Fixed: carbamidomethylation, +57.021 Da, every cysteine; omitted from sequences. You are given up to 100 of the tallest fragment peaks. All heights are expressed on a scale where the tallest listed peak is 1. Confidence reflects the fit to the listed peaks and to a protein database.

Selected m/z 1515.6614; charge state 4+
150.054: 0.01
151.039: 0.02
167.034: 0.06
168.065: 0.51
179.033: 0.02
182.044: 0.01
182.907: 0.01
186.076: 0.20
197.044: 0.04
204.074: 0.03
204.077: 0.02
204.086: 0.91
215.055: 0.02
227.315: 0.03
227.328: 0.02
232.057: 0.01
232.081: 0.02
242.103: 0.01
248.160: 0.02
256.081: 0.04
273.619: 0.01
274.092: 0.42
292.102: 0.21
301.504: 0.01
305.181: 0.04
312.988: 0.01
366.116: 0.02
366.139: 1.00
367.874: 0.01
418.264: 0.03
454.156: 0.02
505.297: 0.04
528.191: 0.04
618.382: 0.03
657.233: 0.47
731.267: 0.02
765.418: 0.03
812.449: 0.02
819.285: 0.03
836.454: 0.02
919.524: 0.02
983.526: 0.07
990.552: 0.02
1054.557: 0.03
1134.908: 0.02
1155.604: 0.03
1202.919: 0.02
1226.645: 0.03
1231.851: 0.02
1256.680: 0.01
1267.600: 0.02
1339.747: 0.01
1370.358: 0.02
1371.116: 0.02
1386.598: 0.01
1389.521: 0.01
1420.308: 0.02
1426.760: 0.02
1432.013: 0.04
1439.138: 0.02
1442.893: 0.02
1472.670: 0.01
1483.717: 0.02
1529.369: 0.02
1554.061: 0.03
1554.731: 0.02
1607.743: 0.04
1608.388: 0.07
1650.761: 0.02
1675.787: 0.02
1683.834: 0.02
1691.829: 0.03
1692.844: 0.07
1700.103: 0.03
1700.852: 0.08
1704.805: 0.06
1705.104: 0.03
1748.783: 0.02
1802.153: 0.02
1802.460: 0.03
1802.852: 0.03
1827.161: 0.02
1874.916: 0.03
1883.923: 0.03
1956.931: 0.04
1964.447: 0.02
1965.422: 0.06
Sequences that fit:
1. QLAHQSN[+2861.0001]STNIFFSPVSIATAFAM[+15.9949]LSLGTK picked at isotope +1 - 90%
Formula: C252H401N45O123S; Calculated mass: 6057.6227 Da; Backbone bonds with an ion: 12 of 29; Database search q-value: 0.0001; Measured neutral mass: 6058.616 Da (M+1 peak)
Ions assigned: 168.07 is ox HexNAc-2H2O; 186.08 is ox HexNAc-H2O; 204.09 is ox HexNAc; 248.16 is y2; 274.09 is ox NeuAc-H2O; 292.10 is ox NeuAc; 305.18 is y3; 366.14 is ox HexHexNAc; 418.26 is y4; 505.30 is y5; 528.19 is ox Hex2HexNAc; 618.38 is y6; 657.23 is ox HexHexNAcNeuAc; 765.42 is y7; 836.45 is y8; 919.52 is y9-CH4SO; 983.53 is y9; 1054.56 is y10; 1155.60 is y11; 1226.65 is y12; 1426.76 is y14; 1700.85 is Y1^2; 1964.45 is Y4^2

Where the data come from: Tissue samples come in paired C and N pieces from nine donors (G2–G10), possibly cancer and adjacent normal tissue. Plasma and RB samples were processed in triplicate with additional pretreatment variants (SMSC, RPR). Sample details: material: plasma. Digestion protease: trypsin. Frag. method: HCD.